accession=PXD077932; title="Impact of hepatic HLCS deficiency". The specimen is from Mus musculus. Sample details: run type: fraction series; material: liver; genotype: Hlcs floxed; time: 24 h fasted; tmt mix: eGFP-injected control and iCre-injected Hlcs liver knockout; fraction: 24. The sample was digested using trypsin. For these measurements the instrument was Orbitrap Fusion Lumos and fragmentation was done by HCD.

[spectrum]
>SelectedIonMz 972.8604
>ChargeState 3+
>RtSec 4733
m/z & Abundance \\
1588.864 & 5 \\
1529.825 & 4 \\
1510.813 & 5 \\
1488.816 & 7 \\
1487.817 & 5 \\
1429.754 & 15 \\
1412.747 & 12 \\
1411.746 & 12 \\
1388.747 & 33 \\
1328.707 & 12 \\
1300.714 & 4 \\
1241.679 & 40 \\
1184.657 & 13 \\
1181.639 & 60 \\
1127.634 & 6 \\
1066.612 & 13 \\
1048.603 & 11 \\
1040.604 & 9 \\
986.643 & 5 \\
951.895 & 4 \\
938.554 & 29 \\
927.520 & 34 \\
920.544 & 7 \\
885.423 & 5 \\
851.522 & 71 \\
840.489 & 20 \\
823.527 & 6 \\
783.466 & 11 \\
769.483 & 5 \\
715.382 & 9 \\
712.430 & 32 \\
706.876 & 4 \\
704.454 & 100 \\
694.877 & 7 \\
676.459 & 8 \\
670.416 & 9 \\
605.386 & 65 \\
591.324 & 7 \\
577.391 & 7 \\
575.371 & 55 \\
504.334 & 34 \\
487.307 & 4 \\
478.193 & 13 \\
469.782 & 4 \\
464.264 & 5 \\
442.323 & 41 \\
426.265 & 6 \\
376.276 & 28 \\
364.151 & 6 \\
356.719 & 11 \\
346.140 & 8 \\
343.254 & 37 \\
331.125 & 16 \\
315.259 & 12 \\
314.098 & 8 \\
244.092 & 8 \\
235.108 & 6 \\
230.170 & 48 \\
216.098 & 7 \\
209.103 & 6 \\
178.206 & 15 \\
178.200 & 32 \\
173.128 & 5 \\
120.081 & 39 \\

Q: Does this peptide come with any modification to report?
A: Yes: a TMT 6/10/11-plex tag on the N-terminus and a TMT 6/10/11-plex tag on K23.

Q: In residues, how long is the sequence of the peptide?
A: Residues: 23.

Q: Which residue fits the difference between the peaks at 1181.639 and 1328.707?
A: The gap comes to 147.068. The residue that fits is phenylalanine (F), residue mass 147.068.

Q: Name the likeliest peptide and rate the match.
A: [TMT6plex]-LVYVFSQDFTVFGGSLSGAHAQK[TMT6plex] (99%)

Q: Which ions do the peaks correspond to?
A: 120.081 imm F | 209.103 internal AH | 216.098 internal SQ | 230.170 cleaved tag | 235.108 internal FS | 244.092 internal QD | 315.259 a1 | 331.125 internal SQD | 343.254 b1 | 346.140 internal DFT-H2O | 356.719 y4 2+ | 364.151 internal DFT | 376.276 y1 | 442.323 b2 | 464.264 y7 2+ | 478.193 internal FSQD | 487.307 y2-NH3 | 504.334 y2 | 575.371 y3 | 577.391 a3 | 605.386 b3 | 676.459 a4 | 694.877 y12 2+ | 704.454 b4 | 712.430 y4 | 783.466 y5 | 823.527 a5 | 840.489 y6 | 851.522 b5 | 920.544 b6-H2O | 927.520 y7 | 938.554 b6 | 1040.604 y8 | 1048.603 b7-H2O | 1066.612 b7 | 1127.634 y9 | 1181.639 b8 | 1184.657 y10 | 1241.679 y11 | 1300.714 a9 | 1328.707 b9 | 1388.747 y12 | 1411.746 b10-H2O | 1412.747 b10-H2O isotope | 1429.754 b10 | 1487.817 y13 | 1488.816 y13 isotope | 1510.813 b11-H2O | 1588.864 y14

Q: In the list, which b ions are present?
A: b1, b2, b3, b4, b5, b6, b7, b8, b9 and b10.